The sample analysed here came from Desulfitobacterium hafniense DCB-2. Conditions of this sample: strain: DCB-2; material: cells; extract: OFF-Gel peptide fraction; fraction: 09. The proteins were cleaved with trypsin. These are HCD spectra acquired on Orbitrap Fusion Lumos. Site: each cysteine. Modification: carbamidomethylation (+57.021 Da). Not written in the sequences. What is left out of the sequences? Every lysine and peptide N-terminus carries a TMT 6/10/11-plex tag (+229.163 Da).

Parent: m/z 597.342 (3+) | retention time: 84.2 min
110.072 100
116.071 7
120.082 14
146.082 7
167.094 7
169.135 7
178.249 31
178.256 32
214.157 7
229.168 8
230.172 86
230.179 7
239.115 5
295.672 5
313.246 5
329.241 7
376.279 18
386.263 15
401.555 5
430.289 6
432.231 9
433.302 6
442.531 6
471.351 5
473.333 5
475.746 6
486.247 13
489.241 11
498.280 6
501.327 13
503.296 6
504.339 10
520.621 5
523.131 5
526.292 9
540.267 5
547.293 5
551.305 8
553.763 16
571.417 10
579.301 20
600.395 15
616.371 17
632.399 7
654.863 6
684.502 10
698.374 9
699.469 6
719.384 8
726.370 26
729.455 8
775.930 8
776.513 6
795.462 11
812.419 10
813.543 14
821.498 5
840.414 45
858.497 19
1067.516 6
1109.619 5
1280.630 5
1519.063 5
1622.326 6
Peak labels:
  110.072 H immonium
  230.172 whole tag
  329.241 b(1)
  376.279 y(1)
  430.289 b(2)
  498.280 b(6)++
  504.339 y(2)
  616.371 b(3)
  632.399 y(3)
  729.455 b(4)
  795.462 y(4)
  858.497 b(5)
First choice: VTWLEHYQQK
Est. probability: 99%
Modified residues: only the fixed ones
Calculated mass: 1788.9928 Da
Backbone bonds with an ion: 9 of 9
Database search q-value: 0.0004
Protein: Cd(2+)-exporting ATPase (Dhaf_0927, B8FYA3)
Taxon: Desulfitobacterium hafniense
Measured neutral mass: 1789.004 Da